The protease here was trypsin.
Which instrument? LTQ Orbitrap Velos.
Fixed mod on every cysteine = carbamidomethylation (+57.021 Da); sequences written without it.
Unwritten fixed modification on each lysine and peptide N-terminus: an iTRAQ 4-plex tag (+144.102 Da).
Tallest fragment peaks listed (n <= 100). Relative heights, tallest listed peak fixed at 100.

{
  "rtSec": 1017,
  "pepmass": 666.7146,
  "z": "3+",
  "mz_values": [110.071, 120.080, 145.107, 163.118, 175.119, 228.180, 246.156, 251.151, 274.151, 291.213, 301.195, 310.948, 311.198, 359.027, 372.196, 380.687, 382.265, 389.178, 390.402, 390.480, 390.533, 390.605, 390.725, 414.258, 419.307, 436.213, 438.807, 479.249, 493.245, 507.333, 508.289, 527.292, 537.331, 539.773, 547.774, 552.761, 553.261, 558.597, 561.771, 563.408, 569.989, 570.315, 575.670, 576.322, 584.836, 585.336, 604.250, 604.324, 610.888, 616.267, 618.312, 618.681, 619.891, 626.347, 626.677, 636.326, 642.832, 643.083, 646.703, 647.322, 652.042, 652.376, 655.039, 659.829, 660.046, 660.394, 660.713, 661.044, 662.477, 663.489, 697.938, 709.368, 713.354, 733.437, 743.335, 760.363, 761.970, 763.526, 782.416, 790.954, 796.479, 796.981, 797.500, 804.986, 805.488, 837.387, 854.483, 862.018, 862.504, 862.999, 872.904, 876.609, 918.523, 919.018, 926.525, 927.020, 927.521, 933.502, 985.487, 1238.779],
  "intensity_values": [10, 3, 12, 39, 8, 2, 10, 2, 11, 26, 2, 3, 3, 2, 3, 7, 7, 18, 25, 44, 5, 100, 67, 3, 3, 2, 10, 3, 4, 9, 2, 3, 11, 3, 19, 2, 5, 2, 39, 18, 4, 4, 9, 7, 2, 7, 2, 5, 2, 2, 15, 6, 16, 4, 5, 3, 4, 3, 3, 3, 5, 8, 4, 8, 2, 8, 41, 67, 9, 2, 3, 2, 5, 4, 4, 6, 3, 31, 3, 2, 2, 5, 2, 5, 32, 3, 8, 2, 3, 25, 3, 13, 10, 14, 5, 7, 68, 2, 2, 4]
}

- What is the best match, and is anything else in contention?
  EDSQRPGAHLTVKK [good, 90%]

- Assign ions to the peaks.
  immonium H at 110.071, cleaved tag at 145.107, a1 at 246.156, internal-HL at 251.151, b1 at 274.151, y1 at 291.213, internal-SQR at 372.196, b5^2 at 380.687, y4^2 at 382.265, b2 at 389.178, y5^2 at 438.807, b8^2 at 493.245, y6^2 at 507.333, y12^3 at 537.331, b9-H2O^2 at 552.761, b9-NH3^2 at 553.261, b9^2 at 561.771, y2 at 563.408, y13^3 at 575.670, y9-H2O^2 at 610.888, b10^2 at 618.312, y9^2 at 619.891, b11-H2O^2 at 659.829, precursor-H2O^3 at 660.713, precursor-NH3^3 at 661.044, y3 at 662.477, y3 M+1 at 663.489, y10^2 at 697.938, b12-H2O^2 at 709.368, b5-NH3 at 743.335, b5 at 760.363, y11^2 at 761.970, y4 at 763.526, y12-H2O^2 at 796.479, y12-NH3^2 at 796.981, y12^2 at 805.488, y13^2 at 862.999, y5 at 876.609, b8 at 985.487, y9 at 1238.779